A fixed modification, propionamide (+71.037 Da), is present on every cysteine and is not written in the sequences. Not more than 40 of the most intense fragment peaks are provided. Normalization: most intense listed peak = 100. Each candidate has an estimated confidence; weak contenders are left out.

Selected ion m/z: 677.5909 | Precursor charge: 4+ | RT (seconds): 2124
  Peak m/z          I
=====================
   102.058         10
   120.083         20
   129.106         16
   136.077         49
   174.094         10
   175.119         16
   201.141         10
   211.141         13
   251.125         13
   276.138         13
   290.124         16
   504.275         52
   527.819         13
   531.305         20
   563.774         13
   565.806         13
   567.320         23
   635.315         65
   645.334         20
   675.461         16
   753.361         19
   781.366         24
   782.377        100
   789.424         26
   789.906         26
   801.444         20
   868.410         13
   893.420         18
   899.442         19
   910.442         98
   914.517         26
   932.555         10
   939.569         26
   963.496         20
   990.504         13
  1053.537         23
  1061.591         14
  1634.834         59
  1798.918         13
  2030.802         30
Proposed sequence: RIEAPPHIFSISDNGYQFMLTDR (confidence 0.90)
Modified residues: none
Calculated mass: 2706.3224 Da
Intensity explained: 62%
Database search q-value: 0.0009
Order not fixed by the main ion series: R1-P5, P6-H7, S10-G15, L20-D22
Annotation: Imm-F (120.083), Imm-Y (136.077), y1 (175.119), y4 (504.275), b9^2+ (531.305), b10-18^2+ (565.806), b5 (567.320), y5 (635.315), y6 (782.377), b7 (801.444), y7-17 (893.420), b16^2+ (899.442), y7 (910.442), b8 (914.517), b17^2+ (963.496), b9 (1061.591), b15 (1634.834)

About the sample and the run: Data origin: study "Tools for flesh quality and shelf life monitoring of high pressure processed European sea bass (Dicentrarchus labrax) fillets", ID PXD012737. The biological material was derived from Dicentrarchus labrax. Conditions of this sample: run type: pooled QC. Cleaved with trypsin. MS used: TripleTOF 5600.